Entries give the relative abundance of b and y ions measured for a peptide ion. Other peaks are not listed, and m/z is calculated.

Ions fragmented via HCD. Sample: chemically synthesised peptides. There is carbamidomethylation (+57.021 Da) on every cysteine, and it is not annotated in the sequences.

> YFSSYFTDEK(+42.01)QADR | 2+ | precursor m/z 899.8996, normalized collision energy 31
175.119(21) y1
290.146(5) y2
311.139(47) b2
361.183(5) y3
398.171(11) b3
489.242(15) y4
659.347(16) y5
788.390(31) y6
903.417(26) y7
1004.464(81) y8
1151.533(100) y9
1314.596(42) y10
1401.628(26) y11
1488.660(52) y12

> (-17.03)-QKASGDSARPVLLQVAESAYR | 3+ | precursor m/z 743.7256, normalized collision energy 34
175.119(92) y1
240.134(100) b2
311.171(62) b3
398.203(27) b4
442.715(11) b9 2+
455.225(16) b5
496.251(43) y4
540.775(33) b11 2+
570.252(10) b6
597.317(49) b12 2+
625.294(33) y5
653.859(19) b13 2+
696.331(98) y6
717.889(13) b14 2+
795.400(84) y7
830.462(61) y15 2+
884.422(20) b9
887.976(22) y16 2+
916.487(50) y17 2+
923.458(47) y8
960.003(75) y18 2+
995.521(78) y19 2+
1036.542(29) y9
1193.627(15) b12
1306.711(17) b13
1345.747(26) y12

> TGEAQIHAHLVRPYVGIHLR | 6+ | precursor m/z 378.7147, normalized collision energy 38
159.076(62) b2
175.119(100) y1
213.135(45) y3 2+
288.119(8) b3
288.203(66) y2
298.187(2) y5 2+
425.262(57) y3
487.293(2) y12 3+
538.346(2) y4
595.367(42) y5
605.364(15) y10 2+
661.906(34) y11 2+
694.436(14) y6
730.436(17) y12 2+
765.954(13) y13 2+
834.484(3) y14 2+
857.499(8) y7
954.552(40) y8